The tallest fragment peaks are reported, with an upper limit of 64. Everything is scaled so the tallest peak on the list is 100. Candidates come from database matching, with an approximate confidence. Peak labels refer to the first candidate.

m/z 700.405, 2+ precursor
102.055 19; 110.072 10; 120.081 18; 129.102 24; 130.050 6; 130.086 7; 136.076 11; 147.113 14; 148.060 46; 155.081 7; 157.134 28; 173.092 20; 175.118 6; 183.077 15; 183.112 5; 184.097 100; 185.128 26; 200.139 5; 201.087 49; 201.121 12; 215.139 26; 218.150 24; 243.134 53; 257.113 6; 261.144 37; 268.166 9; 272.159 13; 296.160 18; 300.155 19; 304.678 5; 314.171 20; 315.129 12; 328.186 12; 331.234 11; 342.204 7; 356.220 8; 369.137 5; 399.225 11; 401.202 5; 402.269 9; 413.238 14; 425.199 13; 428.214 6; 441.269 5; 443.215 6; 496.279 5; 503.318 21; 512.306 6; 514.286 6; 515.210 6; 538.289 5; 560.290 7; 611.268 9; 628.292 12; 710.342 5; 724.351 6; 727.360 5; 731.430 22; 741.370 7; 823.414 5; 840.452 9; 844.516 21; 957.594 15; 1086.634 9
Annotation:
147.113,y(1)+
218.150,y(2)+
331.234,y(3)+
402.269,y(4)+
503.318,y(5)+
731.430,y(6)+
844.516,y(7)+
957.594,y(8)+
1086.634,y(9)+
201.087,b(2)+
314.171,b(3)+
443.215,b(4)+
129.102,y(1)-H2O+
130.086,y(1)-NH3+
200.139,y(2)-H2O+
201.121,y(2)-NH3+
183.077,b(2)-H2O+
296.160,b(3)-H2O+
425.199,b(4)-H2O+
538.289,b(5)-H2O+
102.055,a(1)+
173.092,a(2)+
356.220,int. LEL
401.202,int. K(succ)TA
514.286,int. LK(succ)TA
Top hit: EALELLK(succ)TAIAK [99%]
Modifications: succinylation on K7; Calculated mass: 1398.7970 Da; Explained intensity: 39%; Bonds covered: 10 of 11; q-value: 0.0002; Observed mass: 1398.795 Da; Order not shown by the fragments: E1-A2

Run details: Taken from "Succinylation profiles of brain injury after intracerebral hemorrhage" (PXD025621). Sample species: Mus musculus. Brain tissue lysed in urea buffer with nicotinamide and trichostatin A, trypsin-digested, succinyllysine peptides enriched with antibody beads, C18 ZipTip desalting; EASY-nLC 1200 reverse-phase gradient, Q Exactive HF(-X) data-dependent HCD, label-free quantification. Sample details: strain: C57BL/6; material: brain tissue; treatment: sham (saline injection); time: 3 days after surgery; extract: succinyllysine-enriched peptides. Peptides were generated by digestion with trypsin. Instrument: Q Exactive HF, HCD.